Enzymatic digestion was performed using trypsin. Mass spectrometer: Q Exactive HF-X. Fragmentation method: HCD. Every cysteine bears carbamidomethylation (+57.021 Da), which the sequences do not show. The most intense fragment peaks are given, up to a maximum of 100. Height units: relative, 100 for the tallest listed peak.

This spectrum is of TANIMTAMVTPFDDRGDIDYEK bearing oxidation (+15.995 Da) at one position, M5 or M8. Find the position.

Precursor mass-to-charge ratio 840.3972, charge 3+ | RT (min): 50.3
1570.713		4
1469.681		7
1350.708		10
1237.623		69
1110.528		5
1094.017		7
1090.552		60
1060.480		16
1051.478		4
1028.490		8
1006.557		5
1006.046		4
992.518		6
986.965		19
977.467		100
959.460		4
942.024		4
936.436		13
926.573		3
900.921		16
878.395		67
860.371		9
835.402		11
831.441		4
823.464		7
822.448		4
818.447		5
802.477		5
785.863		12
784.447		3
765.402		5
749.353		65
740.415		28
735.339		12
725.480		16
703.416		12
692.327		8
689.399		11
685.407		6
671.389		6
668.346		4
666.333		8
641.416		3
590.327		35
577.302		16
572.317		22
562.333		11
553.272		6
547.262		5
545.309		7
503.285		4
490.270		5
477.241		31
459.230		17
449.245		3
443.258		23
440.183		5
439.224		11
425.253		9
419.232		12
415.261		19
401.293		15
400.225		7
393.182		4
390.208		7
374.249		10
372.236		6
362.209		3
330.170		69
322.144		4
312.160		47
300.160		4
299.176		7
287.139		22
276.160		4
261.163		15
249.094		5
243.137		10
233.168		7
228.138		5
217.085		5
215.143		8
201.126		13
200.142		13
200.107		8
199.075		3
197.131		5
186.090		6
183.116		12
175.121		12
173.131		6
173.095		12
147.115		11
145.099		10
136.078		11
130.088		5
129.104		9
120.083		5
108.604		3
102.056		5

Modification site M5, peptide TANIM(+15.99)TAMVTPFDDRGDIDYEK. Localization to M5 is in line with y15^2+ at 900.921, y16^2+ at 936.436 and y17^2+ at 986.965; localization to M8 is not.

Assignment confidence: 99%
Fragment assignments: 147.115 [y1], 276.160 [y2], 439.224 [y3], 1110.528 [y9], 1469.681 [y12], 735.339 [y12^2+], 1570.713 [y13], 785.863 [y13^2+], 835.402 [y14^2+], 900.921 [y15^2+], 936.436 [y16^2+], 986.965 [y17^2+], 1060.480 [y18^2+], 173.095 [b2], 287.139 [b3], 400.225 [b4], 547.262 [b5], 129.104 [y1-H2O], 130.088 [y1-NH3], 1028.490 [y18-CH4SO^2+], 1051.478 [y18-H2O^2+], 145.099 [a2], 299.176 [int(ANI)], 102.056 [immonium E], 120.083 [immonium F], 136.078 [immonium Y]
Probably co-isolated: ISEIFIVEGDSAGGSAK (2+), giving 201.126 [b2], 330.170 [b3], 362.209 [y4], 419.232 [y5], 443.258 [b4], 490.270 [y6], 577.302 [y7], 590.327 [b5], 692.327 [y8], 703.416 [b6], 749.353 [y9], 802.477 [b7], 878.395 [y10], 977.467 [y11], 1090.552 [y12], 1237.623 [y13], 1350.708 [y14]